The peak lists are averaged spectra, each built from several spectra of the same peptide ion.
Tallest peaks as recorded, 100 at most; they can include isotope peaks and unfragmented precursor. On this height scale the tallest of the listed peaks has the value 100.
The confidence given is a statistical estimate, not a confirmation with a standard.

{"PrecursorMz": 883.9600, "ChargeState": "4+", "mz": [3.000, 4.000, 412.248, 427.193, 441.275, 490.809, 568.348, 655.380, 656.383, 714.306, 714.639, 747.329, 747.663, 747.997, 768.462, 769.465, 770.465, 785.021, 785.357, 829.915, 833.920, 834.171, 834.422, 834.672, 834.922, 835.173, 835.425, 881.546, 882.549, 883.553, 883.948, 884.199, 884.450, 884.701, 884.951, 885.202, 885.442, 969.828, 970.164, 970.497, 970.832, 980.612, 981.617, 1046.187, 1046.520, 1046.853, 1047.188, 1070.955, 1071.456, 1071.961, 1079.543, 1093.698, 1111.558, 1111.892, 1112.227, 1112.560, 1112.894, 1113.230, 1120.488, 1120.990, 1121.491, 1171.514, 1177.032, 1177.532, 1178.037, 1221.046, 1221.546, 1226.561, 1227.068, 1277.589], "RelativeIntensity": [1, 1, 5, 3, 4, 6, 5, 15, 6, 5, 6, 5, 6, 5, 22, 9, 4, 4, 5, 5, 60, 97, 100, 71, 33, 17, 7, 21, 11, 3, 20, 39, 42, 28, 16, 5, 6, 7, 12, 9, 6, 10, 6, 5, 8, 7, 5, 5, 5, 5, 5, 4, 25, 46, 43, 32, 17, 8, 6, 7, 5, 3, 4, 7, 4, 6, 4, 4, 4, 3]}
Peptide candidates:
1. SIPVNDPHQVWNSDEHEDLQVLVIISRPPAK, probability 0.90
Matched intensity: 77%
Bonds covered: 10 of 30
Fragment assignments: 834.422 -> y(29)++++ 2nd isotope; 834.171 -> y(29)++++ isotope; 834.672 -> y(29)++++ 3rd isotope; 833.920 -> y(29)++++; 1111.892 -> y(29)+++ isotope; 1112.227 -> y(29)+++ 2nd isotope; 884.450 -> precursor++++ 2nd isotope; 884.199 -> precursor++++ isotope; 1112.560 -> y(29)+++ 3rd isotope; 884.701 -> precursor++++ 3rd isotope; 1111.558 -> y(29)+++; 768.462 -> y(7); 881.546 -> y(8); 883.948 -> precursor++++; 655.380 -> y(6); 970.164 -> y(25)+++ isotope; 882.549 -> y(8) isotope; 980.612 -> y(9); 970.497 -> y(25)+++ 2nd isotope; 769.465 -> y(7) isotope; 1046.520 -> y(27)+++ isotope; 1046.853 -> y(27)+++ 2nd isotope; 969.828 -> y(25)+++; 981.617 -> y(9) isotope; 970.832 -> y(25)+++ 3rd isotope; 656.383 -> y(6) isotope; 490.809 -> y(9)++; 1046.187 -> y(27)+++; 568.348 -> y(5); 1047.188 -> y(27)+++ 3rd isotope; 412.248 -> y(4); 441.275 -> y(8)++; 1093.698 -> y(10); 770.465 -> y(7) 2nd isotope; 883.553 -> y(8) 2nd isotope

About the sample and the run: Sample source (organism): Zea mays. Dissociation method: CID.